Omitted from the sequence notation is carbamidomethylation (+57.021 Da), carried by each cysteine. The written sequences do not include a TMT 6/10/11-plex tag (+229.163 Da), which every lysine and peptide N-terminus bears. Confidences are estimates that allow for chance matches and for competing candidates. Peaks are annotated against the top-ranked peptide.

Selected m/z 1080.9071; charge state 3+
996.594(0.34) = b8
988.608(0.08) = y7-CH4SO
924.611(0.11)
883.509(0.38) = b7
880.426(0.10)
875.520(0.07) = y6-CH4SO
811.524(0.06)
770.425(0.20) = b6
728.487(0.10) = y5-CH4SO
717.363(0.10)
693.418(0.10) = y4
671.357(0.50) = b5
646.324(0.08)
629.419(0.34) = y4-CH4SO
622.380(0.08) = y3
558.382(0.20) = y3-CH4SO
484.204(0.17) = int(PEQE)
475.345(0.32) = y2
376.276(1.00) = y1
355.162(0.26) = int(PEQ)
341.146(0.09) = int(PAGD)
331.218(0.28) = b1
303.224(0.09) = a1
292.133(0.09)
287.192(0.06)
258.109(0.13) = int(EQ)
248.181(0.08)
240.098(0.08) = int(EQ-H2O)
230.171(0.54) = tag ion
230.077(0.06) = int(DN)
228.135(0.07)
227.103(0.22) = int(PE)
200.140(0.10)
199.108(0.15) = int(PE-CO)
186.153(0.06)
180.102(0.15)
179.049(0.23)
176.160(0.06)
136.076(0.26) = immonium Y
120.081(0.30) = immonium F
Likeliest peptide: TPAGDVLIPEQEYFDNAVLM(ox)VAM(ox)VK (0.90)
Mods: oxidation on M20 and oxidation on M23
Elemental formula: C140[13C]8H236N30[15N]2O44S2
Mass error: +4.0 ppm
Cleavages seen: 9 of 24
Order taken from the database: P2-D5, P9-V21

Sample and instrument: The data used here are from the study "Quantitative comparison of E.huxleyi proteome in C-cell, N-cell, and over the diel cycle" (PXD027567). The biological material was derived from Emiliania huxleyi. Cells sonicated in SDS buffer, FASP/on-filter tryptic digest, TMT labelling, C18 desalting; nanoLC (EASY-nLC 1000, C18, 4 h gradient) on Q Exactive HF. Proteolytic enzyme: trypsin. These are HCD spectra acquired on Q Exactive HF.